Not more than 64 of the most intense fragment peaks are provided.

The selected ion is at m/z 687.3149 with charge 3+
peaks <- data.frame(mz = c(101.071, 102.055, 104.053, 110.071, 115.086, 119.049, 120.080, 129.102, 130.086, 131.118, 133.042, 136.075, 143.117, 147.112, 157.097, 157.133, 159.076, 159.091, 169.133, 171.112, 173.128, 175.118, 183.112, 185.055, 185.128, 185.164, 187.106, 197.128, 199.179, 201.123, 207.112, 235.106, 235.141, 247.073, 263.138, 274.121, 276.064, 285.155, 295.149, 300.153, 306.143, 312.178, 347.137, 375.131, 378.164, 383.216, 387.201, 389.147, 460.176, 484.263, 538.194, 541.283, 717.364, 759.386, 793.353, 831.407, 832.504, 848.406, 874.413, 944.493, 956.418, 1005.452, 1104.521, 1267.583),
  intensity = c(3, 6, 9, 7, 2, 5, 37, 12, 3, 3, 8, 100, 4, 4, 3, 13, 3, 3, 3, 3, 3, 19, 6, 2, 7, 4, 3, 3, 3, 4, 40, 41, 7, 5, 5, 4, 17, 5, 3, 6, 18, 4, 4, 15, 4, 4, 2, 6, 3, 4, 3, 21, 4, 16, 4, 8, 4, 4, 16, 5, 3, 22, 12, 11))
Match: YAALC[+57.0215]DVYVMDAFGTAHR (confident, 99%)
Mods: carbamidomethylation on C5
Mass error: -3.1 ppm
Share of listed intensity explained: 80%
Bonds covered: 12 of 17
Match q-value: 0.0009
Residues whose order the peaks leave open: Y1-A2, L4-V7, A12-F13
Peaks accounted for: 136.075 = Y immonium; 235.106 = b2+; 207.112 = a2+; 120.080 = F immonium; 1005.452 = y9+; 541.283 = y5+; 175.118 = y1+; 306.143 = b3+; 276.064 = int(C[+57.0215]D); 759.386 = y7+; 874.413 = y8+; 375.131 = int(C[+57.0215]DV); 157.133 = int(AL-CO); 1104.521 = y10+; 1267.583 = y11+; 104.053 = M immonium; 133.042 = C(cam) immonium; 185.128 = int(AL); 110.071 = H immonium; 235.141 = int(VY-CO); 389.147 = int(LC[+57.0215]D); 263.138 = int(VY); 247.073 = int(MD); 793.353 = b7+; 383.216 = y3+; 484.263 = y4+; 274.121 = int(LC[+57.0215]); 312.178 = y2+; 378.164 = int(DVY); 538.194 = int(C[+57.0215]DVY); 159.076 = int(GT); 956.418 = b8+; 295.149 = y2-NH3+

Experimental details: Protein cleavage by trypsin. Fragmentation by HCD; spectra measured on Q Exactive HF.